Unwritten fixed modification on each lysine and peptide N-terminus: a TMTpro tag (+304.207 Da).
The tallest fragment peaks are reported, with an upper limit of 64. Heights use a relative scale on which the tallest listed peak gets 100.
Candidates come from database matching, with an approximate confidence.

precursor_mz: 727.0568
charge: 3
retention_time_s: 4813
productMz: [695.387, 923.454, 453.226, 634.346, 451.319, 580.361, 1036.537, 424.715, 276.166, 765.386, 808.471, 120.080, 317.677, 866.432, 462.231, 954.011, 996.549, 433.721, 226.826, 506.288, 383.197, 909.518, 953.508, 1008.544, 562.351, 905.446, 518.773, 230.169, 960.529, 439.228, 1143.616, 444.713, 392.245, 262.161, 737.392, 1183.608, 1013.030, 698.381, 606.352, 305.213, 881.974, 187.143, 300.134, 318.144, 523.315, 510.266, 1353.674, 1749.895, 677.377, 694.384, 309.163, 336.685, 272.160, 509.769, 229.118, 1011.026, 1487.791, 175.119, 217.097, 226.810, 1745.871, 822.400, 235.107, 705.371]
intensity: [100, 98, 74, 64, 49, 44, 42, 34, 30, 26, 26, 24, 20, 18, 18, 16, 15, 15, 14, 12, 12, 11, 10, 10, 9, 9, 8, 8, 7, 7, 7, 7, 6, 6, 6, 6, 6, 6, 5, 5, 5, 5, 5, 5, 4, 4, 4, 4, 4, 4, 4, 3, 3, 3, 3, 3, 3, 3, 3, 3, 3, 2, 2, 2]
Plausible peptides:
1) SNQMTGLFSTIDEK | high, 99%
Formula: C82[13C]14H157N19[15N]4O31S
Calculated mass: 2178.1488 Da
Backbone bonds with an ion: 13 of 13
Assignments:
120.080 Imm-F
217.097 int. FS-H2O
229.118 int. ID
235.107 int. FS
272.160 int. TGL
305.213 cleaved tag
392.245 b1
451.319 y1
506.288 b2
562.351 y2-H2O
580.361 y2
606.352 a3
634.346 b3
677.377 y3-H2O
695.387 y3
737.392 a4
765.386 b4
808.471 y4
866.432 b5
905.446 b6-H2O
909.518 y5
923.454 b6
996.549 y6
1008.544 a7
1036.537 b7
1143.616 y7
1183.608 b8
1353.674 b10-H2O

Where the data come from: The digestion used trypsin. Acquired on Orbitrap Fusion Lumos.